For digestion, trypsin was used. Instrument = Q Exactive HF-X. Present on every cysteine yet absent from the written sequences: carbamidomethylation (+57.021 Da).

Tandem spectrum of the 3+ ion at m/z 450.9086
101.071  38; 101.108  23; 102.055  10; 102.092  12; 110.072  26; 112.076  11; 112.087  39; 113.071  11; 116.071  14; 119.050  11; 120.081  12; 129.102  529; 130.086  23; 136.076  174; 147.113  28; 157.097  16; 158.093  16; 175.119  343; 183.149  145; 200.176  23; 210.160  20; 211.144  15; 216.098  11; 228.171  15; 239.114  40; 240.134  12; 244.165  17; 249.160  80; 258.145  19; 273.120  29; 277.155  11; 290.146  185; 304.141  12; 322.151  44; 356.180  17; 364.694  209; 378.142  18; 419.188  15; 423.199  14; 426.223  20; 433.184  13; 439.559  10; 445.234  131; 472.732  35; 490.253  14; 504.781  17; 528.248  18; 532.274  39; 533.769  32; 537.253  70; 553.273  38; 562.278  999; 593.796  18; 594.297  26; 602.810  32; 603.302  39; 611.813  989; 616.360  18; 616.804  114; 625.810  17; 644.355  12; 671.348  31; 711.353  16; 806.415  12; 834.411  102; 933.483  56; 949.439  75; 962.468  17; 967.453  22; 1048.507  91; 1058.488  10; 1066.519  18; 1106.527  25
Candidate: KVGSQYRLEDR 99%
Mods: none
Formula: C57H95N19O19
Calculated mass: 1349.7052 Da
Precursor error: -0.9 ppm
Share of listed intensity explained: 74%
Bond coverage: 9 of 10
Neutral mass: 1349.704 Da
Order taken from the database: Y6-R7
Matched peaks:
m/z 175.119: y1
m/z 290.146: y2
m/z 419.188: y3
m/z 532.274: y4
m/z 426.223: y6++
m/z 490.253: y7++
m/z 1066.519: y8
m/z 533.769: y8++
m/z 356.180: y8+++
m/z 562.278: y9++
m/z 611.813: y10++
m/z 228.171: b2
m/z 158.093: y1-NH3
m/z 273.120: y2-NH3
m/z 671.348: y5-NH3
m/z 834.411: y6-NH3
m/z 962.468: y7-NH3
m/z 1106.527: y9-NH3
m/z 553.273: y9-H2O++
m/z 602.810: y10-H2O++
m/z 603.302: y10-NH3++
m/z 210.160: b2-H2O
m/z 211.144: b2-NH3
m/z 101.108: a1
m/z 200.176: a2
m/z 445.234: precursor-NH3+++
m/z 129.102: internal VG-CO
m/z 157.097: internal VG
m/z 216.098: internal SQ
m/z 101.071: Q immonium
m/z 102.055: E immonium
m/z 112.087: R-NH3 immonium
m/z 136.076: Y immonium